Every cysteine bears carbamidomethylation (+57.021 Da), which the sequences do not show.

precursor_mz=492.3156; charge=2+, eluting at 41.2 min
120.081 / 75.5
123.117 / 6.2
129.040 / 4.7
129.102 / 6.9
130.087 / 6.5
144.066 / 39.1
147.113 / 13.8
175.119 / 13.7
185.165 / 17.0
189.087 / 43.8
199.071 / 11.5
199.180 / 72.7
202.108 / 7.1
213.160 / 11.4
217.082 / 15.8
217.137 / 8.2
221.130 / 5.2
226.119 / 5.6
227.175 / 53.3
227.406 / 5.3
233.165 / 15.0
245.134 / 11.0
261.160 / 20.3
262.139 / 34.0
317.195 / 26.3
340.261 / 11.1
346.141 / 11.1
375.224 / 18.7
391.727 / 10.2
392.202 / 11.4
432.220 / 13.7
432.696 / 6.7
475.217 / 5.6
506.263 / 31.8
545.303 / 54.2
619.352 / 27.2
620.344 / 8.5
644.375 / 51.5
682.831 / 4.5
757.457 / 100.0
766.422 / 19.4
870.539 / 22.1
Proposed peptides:
1. ILLVLDAAR (prob. 99%)
Molecular formula: C45H82N12O12; Matched intensity: 48%; Bonds covered: 7 of 8; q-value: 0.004; Specificity: one end was not made by the enzyme
Labelled peaks: y1+ (175.12) | internal LV-CO (185.17) | a2+ (199.18) | internal LV (213.16) | b2+ (227.18) | y3+ (317.20) | b3+ (340.26) | y4+ (432.22) | y5+ (545.30) | y6+ (644.38) | y7+ (757.46) | y8+ (870.54)

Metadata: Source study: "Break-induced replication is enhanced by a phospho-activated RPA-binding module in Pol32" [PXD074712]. Species listed for the study: Escherichia coli and Saccharomyces cerevisiae. Sample conditions: material: recombinant Trx-Pol32 RBM (aa 248-264) fusion protein expressed in E. coli; treatment: in vitro kinase reaction with TAP-tagged Cka2. Protein digestion was performed with trypsin. Data were collected with HCD fragmentation on Orbitrap Exploris 480.